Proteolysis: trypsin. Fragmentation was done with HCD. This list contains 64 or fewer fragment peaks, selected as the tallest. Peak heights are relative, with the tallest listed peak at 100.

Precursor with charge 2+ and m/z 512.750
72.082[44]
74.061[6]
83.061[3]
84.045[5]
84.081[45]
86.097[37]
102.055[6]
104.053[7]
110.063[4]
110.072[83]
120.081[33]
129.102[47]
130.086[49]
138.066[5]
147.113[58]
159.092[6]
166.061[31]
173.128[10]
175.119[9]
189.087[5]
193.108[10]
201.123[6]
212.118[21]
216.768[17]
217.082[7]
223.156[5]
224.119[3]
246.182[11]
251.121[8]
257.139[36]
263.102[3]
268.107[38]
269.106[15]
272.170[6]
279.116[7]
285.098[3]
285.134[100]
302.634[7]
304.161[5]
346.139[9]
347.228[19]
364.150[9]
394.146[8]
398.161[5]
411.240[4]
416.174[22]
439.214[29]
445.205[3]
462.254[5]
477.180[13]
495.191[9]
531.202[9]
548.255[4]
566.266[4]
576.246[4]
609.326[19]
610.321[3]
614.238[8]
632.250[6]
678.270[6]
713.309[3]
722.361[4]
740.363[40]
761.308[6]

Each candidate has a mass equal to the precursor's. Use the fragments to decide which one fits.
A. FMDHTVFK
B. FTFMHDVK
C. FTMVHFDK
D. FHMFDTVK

D, which is FHMFDTVK.

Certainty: secure
Identified fragments:
- 72.082: Imm-V
- 74.061: Imm-T
- 84.081: Imm-K-NH3
- 104.053: Imm-M
- 110.072: Imm-H
- 120.081: Imm-F
- 129.102: y1-H2O
- 130.086: y1-NH3
- 147.113: y1
- 173.128: internal-TV-CO
- 189.087: internal-DT-CO
- 201.123: internal-TV
- 217.082: internal-DT
- 246.182: y2
- 251.121: internal-MF-CO
- 257.139: a2
- 263.102: internal-FD
- 269.106: internal-HM
- 279.116: internal-MF
- 285.134: b2
- 346.139: internal-FDT-H2O
- 347.228: y3
- 364.150: internal-FDT
- 394.146: internal-MFD
- 398.161: b3-H2O
- 416.174: b3
- 439.214: y7(2+)
- 462.254: y4
- 495.191: internal-MFDT
- 531.202: internal-HMFD
- 609.326: y5
- 678.270: b5
- 740.363: y6
- 761.308: b6-H2O